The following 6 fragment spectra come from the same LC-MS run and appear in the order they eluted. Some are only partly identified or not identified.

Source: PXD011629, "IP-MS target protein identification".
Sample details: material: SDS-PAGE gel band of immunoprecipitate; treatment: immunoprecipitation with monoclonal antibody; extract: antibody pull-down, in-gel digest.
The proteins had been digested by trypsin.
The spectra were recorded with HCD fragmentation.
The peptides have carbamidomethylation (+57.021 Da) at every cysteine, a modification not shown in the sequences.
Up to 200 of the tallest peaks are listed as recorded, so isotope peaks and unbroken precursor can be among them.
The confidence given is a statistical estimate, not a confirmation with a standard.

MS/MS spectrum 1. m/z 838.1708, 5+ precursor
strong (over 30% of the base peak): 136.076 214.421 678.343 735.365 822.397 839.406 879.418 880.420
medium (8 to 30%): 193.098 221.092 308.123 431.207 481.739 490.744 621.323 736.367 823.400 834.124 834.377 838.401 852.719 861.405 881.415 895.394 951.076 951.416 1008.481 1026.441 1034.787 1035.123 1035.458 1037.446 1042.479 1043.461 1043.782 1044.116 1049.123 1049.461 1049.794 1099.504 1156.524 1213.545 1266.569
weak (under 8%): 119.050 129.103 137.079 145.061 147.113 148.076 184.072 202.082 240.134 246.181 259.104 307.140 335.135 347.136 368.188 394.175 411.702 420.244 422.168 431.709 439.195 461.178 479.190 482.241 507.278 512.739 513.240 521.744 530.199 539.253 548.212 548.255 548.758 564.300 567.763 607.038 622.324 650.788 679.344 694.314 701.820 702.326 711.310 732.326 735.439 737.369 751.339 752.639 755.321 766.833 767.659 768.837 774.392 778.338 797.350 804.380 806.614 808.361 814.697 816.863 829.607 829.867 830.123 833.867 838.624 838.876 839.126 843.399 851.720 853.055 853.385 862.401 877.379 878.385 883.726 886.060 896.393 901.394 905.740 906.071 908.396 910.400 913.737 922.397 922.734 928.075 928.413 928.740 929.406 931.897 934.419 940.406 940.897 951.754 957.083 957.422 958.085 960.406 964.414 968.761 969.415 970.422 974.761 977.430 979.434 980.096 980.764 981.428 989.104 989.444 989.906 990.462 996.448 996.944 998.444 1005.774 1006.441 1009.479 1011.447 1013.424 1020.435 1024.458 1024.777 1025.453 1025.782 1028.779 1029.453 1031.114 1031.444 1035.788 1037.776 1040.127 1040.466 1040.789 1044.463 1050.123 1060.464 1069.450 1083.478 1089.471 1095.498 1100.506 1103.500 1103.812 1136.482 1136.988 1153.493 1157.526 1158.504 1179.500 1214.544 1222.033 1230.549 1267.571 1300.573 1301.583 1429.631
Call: YGGYVN[Deamidated]NVDNQYESYIVNPM[Oxidation]FRSSNMRQSYHGHDK
Confidence in the match: 10%
Alternative assignments: YGGYVNN[Deamidated]VDNQYESYIVNPM[Oxidation]FRSSNMRQSYHGHDK (confidence 10%); YGGYVNNVDN[Deamidated]QYESYIVNPM[Oxidation]FRSSNMRQSYHGHDK (confidence 10%); YGGYVNNVDNQYESYIVN[Deamidated]PM[Oxidation]FRSSNMRQSYHGHDK (confidence 10%); other (confidence 60%)
Neutral mass: 4185.818 Da
Ions assigned under the best match: y1 147.113; b2 221.092; y1-H2O 129.103; y4-NH3 439.195; y18-H2O^2+ 1095.498; a2 193.098; Imm-Y 136.076; Imm-Y isotope 137.079

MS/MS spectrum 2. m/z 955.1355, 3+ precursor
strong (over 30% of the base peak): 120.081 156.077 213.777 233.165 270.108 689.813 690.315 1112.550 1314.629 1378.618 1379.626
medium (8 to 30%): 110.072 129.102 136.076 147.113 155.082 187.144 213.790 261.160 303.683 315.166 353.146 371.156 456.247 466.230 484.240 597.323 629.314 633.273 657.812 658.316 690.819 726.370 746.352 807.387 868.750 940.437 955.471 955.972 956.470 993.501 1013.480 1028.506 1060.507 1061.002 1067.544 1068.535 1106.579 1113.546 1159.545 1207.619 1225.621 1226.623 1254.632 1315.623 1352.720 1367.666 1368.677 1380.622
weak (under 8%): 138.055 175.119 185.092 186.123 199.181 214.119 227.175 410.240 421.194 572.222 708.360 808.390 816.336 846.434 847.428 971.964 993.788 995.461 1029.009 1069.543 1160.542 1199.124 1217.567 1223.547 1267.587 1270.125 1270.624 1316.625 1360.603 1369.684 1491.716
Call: IFPGDTILETGEVIPPM[Oxidation]KEFPDQHH
Confidence in the match: 40%
Alternative assignments: other (confidence 60%)
Neutral mass: 2862.385 Da
Ions assigned: y1 156.077; y3 421.194; y5 633.273; y11 1378.618; y11^2+ 689.813; y12 1491.716; y12^2+ 746.352; y18^2+ 1060.507; b2 261.160; y10-CH4SO 1217.567; y11-CH4SO 1314.629; y11-H2O 1360.603; y11-CH4SO^2+ 657.812; y17-NH3^2+ 995.461; y18-CH4SO^2+ 1028.506; a2 233.165; int(PGD) 270.108; int(PGDT) 371.156; int(PGDTI) 484.240; int(PGDTIL) 597.323; Imm-H 110.072; Imm-F 120.081; y11-CH4SO^2+ isotope 658.316; y11^2+ isotope 690.315; y11^2+ 2nd isotope 690.819; y18-CH4SO^2+ isotope 1029.009; y18^2+ isotope 1061.002; y11-CH4SO isotope 1315.623; y11-CH4SO 2nd isotope 1316.625; y11 isotope 1379.626; y11 2nd isotope 1380.622

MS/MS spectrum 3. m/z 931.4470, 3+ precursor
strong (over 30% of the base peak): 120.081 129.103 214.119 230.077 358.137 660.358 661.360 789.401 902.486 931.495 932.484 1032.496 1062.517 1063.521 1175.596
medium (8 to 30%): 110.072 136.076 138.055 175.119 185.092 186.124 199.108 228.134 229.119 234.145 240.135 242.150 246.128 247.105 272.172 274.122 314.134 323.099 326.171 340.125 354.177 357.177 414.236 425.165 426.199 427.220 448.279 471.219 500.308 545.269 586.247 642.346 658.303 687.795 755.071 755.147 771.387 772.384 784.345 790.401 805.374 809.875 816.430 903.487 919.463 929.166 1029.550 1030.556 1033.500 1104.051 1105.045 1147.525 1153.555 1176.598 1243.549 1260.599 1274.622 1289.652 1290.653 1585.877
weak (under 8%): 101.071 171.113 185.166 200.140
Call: N[Deamidated]NQLDPTSKEDFLNICIEPDTISK
Confidence in the match: 70%
Alternative assignments: NN[Deamidated]QLDPTSKEDFLNICIEPDTISK (confidence 30%)
The fragments leave the site open.
Protein match: Acylglycerol kinase, mitochondrial (AGK, Q53H12)
Neutral mass: 2791.319 Da
Ions assigned under the best match: y2 234.145; y4 448.279; y6 660.358; y7 789.401; y8 902.486; y9 1062.517; y10 1175.596; y11 1289.652; y19^2+ 1104.051; b2 230.077; b3 358.137; b4 471.219; b5 586.247; b7 784.345; b11 1243.549; y1-H2O 129.103; y6-H2O 642.346; y7-H2O 771.387; b3-H2O 340.125; int(PT-CO) 171.113; int(PT) 199.108; int(LN-CO) 200.140; int(LN) 228.134; int(LD) 229.119; int(QL) 242.150; int(IC-CO) 246.128; int(IC) 274.122; int(DPT) 314.134; int(LDP) 326.171; int(QLD) 357.177; int(PTSK) 414.236; int(LDPT) 427.220; int(PTSKED) 658.303; Imm-Q 101.071; Imm-F 120.081; y6 isotope 661.360; y7-H2O isotope 772.384; y7 isotope 790.401; y8 isotope 903.487; y9 isotope 1063.521; y10 isotope 1176.598; y11 isotope 1290.653

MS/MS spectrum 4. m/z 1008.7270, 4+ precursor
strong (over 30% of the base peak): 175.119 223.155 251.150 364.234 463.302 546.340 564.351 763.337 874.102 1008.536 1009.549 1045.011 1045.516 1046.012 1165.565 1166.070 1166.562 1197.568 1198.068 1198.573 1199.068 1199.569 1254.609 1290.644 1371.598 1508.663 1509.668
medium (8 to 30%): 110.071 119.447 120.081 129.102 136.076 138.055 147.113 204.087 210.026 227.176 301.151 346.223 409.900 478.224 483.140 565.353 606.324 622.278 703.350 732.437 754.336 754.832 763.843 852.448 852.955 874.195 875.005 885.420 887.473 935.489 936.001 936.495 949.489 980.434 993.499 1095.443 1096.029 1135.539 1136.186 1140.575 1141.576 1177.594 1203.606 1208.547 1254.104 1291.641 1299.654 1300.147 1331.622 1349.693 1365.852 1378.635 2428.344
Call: HLIVTPSGCGEQNMIGM[Oxidation]TPTVIAVHYLDETEQW[Dioxidation]EK
Confidence in the match: 30%
Alternative assignments: HLIVTPSGCGEQNM[Oxidation]IGMTPTVIAVHYLDETEQW[Dioxidation]EK (confidence 5%); other (confidence 65%)
The fragments leave the site open.
Neutral mass: 4030.879 Da
Ions assigned under the best match: y1 147.113; y4 622.278; y18^2+ 1096.029; y21^2+ 1254.609; b2 251.150; b3 364.234; b4 463.302; b5 564.351; y1-H2O 129.102; b3-H2O 346.223; b5-H2O 546.340; b14-NH3^2+ 754.336; a2 223.155; Imm-H 110.071; Imm-Y 136.076; b5 isotope 565.353; b14-NH3^2+ isotope 754.832

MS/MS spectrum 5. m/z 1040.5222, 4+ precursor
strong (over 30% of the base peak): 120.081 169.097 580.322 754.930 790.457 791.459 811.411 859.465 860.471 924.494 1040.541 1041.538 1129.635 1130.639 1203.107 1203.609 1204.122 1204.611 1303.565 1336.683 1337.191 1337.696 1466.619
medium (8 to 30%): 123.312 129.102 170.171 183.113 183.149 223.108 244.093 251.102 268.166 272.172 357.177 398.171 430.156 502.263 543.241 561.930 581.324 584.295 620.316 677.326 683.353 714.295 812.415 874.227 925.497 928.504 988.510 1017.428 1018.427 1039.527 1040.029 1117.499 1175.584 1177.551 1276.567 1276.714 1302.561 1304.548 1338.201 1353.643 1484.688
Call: HLITM[Oxidation]AQIDQADMPAVPTEVDSYHSLFPLEPLPPPNR at M+3
Confidence in the match: 90%
Protein match: PAN2-PAN3 deadenylation complex subunit PAN3 (PAN3, Q58A45)
Neutral mass: 4158.060 Da (M+3 peak)
Order taken from the database: H1-A6, D9-Q10, A11-D12, P14-V16, P17-F27, P28-E30, P31-L32, P33-R37
Ions assigned: y5 580.322; y7 790.457; y10 1129.635; y21^2+ 1203.107; y24^2+ 1336.683; b6 683.353; b7 811.411; b8 924.494; b10^2+ 584.295; b12 1353.643; b12^2+ 677.326; b13 1484.688; int(PA) 169.097; int(SY-CO) 223.108; int(DQ) 244.093; int(SY) 251.102; int(PAV) 268.166; int(QID) 357.177; int(DQAD) 430.156; Imm-F 120.081; y5 isotope 581.324; y7 isotope 791.459; b7 isotope 812.415; b8 isotope 925.497; y10 isotope 1130.639; y21^2+ isotope 1203.609; y24^2+ isotope 1337.191; y24^2+ 2nd isotope 1337.696; y24^2+ 3rd isotope 1338.201

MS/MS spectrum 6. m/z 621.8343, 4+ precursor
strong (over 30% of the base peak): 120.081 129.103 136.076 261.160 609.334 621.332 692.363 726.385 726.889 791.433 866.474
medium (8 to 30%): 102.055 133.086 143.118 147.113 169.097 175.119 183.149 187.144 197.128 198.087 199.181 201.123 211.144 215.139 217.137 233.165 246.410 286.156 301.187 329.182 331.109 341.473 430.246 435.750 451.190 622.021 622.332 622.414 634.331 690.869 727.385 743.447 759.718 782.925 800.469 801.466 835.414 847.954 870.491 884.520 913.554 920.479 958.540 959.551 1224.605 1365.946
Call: KVNDKN[Deamidated]PHVALYALEVMESVVK
Confidence in the match: 20%
Alternative assignments: KVN[Deamidated]DKNPHVALYALEVMESVVK (confidence 20%); other (confidence 60%)
The fragments leave the site open.
Neutral mass: 2483.308 Da
Ions assigned under the best match: y1 147.113; y6 692.363; y7 791.433; y8 920.479; y11^2+ 634.331; b11^2+ 609.334; b12^2+ 690.869; b13^2+ 726.385; b14^2+ 782.925; y1-H2O 129.103; b2-NH3 211.144; Imm-E 102.055; Imm-Y 136.076; b13^2+ isotope 726.889; b13^2+ 2nd isotope 727.385